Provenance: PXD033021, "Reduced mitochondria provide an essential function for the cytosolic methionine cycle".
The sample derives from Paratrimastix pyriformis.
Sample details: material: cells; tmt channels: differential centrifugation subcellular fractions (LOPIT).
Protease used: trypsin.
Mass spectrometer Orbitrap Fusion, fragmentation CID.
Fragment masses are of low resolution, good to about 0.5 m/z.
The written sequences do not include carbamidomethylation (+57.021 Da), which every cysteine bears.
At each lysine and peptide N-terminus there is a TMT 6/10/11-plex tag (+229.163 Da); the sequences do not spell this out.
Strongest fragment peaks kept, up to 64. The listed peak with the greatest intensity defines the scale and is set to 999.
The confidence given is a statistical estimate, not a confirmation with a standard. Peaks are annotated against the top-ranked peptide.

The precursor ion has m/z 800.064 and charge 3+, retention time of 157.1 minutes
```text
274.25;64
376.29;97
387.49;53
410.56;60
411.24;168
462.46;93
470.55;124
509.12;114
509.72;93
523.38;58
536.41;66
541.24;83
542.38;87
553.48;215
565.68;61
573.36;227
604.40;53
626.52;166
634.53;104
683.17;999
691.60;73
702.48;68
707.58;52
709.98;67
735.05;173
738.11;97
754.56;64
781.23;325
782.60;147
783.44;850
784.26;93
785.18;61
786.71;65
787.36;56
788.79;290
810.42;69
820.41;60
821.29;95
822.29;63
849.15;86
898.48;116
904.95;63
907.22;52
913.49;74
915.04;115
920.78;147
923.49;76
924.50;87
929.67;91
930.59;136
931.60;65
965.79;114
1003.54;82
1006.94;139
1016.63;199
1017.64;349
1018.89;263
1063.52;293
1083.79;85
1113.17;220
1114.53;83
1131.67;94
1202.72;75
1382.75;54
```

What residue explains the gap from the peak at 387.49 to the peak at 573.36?
The residue mass of tryptophan (W) is 186.08, which matches the gap of 185.87.

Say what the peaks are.
mz,ion
274.25,y2
387.49,y3
462.46,b6 2+
542.38,b7 2+
573.36,y4
634.53,b9 2+
691.60,b10 2+
702.48,y5
735.05,b11 2+
783.44,b12-H2O 2+
810.42,b5
849.15,b13 2+
923.49,b6
930.59,y7
931.60,y7 isotope
1006.94,b15 2+
1017.64,y8
1083.79,b7
1131.67,y9
1202.72,y10

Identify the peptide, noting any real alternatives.
GYDMNLCLANSDLEWLVR [99%]